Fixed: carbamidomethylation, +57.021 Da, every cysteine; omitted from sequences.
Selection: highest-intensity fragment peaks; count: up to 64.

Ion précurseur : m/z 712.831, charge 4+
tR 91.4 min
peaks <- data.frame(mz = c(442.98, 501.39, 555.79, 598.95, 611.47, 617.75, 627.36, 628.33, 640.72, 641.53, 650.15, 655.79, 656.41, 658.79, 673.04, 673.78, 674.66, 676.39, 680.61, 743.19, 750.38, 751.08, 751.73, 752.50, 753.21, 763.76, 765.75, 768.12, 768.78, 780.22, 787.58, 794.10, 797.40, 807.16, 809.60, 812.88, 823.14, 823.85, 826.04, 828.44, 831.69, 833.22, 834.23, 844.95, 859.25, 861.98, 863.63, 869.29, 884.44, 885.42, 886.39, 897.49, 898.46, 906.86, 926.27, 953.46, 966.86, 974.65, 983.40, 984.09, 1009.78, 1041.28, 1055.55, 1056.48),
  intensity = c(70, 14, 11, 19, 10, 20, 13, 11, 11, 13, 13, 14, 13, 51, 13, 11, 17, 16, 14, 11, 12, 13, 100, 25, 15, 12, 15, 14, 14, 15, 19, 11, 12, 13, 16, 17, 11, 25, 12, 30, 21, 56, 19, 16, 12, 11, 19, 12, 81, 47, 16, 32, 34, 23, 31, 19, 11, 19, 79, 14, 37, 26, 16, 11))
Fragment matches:
- b8 2+ or y7 2+, 442.98
- y5, 627.36
- b12 2+, 658.79
- b13 2+, 751.73
- y6, 787.58
- b14 2+, 833.22
- y7 or b8, 884.44
- b15 2+, 897.49
- b16 2+ or y15 2+, 926.27
- y16 2+ or b17 2+, 983.40
- y9, 1055.55
- y9 isotope, 1056.48
Potential peptides:
1) DMKKPQVGIASCWYEGNPCNMHLL (90%)
PTMs: only the fixed ones
Backbone bonds with an ion: 6 of 23
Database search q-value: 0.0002
Protein: Dihydroxy-acid dehydratase, mitochondrial (SPAC17G8.06c, Q10318)

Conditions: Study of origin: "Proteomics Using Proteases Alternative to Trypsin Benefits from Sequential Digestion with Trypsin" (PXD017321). This one is from Schizosaccharomyces pombe OY26. Tandem mass spectra were obtained on LTQ Orbitrap Elite by means of CID fragmentation. MS2 resolution: low (0.5 m/z tolerance).